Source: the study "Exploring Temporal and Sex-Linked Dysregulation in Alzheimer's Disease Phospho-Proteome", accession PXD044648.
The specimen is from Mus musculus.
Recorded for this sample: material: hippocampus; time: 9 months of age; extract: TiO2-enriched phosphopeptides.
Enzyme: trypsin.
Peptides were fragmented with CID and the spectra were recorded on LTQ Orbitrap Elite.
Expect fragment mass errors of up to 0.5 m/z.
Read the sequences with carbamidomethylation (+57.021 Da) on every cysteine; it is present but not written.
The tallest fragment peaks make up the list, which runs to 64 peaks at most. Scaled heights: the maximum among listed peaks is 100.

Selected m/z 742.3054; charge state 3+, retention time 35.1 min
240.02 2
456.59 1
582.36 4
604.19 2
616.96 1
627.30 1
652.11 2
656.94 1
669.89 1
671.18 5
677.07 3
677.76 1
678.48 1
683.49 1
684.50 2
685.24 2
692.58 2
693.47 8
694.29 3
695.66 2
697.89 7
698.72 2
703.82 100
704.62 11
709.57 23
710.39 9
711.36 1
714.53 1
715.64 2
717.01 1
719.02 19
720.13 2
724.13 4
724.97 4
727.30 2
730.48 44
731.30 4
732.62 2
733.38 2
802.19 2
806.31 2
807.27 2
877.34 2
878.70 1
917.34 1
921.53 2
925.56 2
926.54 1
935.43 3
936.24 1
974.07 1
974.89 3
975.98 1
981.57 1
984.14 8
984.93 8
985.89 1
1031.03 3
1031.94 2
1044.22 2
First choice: EKPNS(ph)GGTKS(ph)DSASDSQEIK, probability 0.30; or EKPNS(ph)GGT(ph)KSDSASDSQEIK, probability 0.15; or EKPNSGGTKS(ph)DS(ph)ASDSQEIK, probability 0.15; or EKPNS(ph)GGTKSDS(ph)ASDSQEIK, probability 0.15
The site of the modification is ambiguous.
Peak identities (top candidate):
b11-H3PO4++: 582.36
y5: 604.19
precursor-H3PO4+++: 709.57
y6: 719.02
y6 M+1: 720.13
b15-H2O++: 802.19
y18-H3PO4++: 935.43
y18++: 984.14